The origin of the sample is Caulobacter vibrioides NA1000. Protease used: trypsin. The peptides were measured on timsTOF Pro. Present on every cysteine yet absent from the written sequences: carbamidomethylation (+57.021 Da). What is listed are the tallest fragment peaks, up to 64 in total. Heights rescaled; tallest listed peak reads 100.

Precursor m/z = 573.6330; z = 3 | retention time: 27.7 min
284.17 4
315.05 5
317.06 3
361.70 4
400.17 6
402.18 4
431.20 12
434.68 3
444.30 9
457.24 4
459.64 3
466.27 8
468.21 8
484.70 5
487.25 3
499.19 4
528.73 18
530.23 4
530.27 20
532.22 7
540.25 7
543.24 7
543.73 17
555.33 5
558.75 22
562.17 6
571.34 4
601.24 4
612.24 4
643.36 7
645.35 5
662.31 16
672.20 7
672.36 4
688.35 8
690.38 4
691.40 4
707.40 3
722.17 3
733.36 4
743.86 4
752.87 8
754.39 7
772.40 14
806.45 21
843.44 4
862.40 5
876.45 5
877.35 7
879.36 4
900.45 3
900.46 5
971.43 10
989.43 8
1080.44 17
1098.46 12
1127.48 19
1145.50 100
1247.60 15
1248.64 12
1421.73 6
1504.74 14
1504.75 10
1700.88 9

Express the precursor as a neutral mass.
Neutral mass = 3 × (m/z − 1.00728) = 1717.877 Da.

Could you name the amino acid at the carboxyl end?
K = lysine.

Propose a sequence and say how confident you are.
TIEKFEAGAEIVM(ox)HK
Certainty: high
Competing matches: none found

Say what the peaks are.
530.27 y4 | 1247.60 y11 | 772.40 y6 | 1504.75 y13 | 752.87 y13++ | 688.35 y12++ | 466.27 y4-CH4SO | 643.36 y5 | 754.39 y6-H2O | 900.46 y8 | 876.45 b8 | 843.44 y7 | 284.17 y2 | 743.86 y13-H2O++

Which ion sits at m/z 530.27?
m/z 530.27 corresponds to y4, i.e. the last 4 residues (VMHK), charge 1+.

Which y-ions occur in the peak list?
y2, y4, y5, y6, y7, y8, y11, y12 and y13.

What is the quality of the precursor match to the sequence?
Compared with the calculated m/z (573.6309), the error amounts to +3.6 ppm.

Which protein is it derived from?
DUF4136 domain-containing protein (CCNA_00124, A0A0H3C597), residues 151 to 165.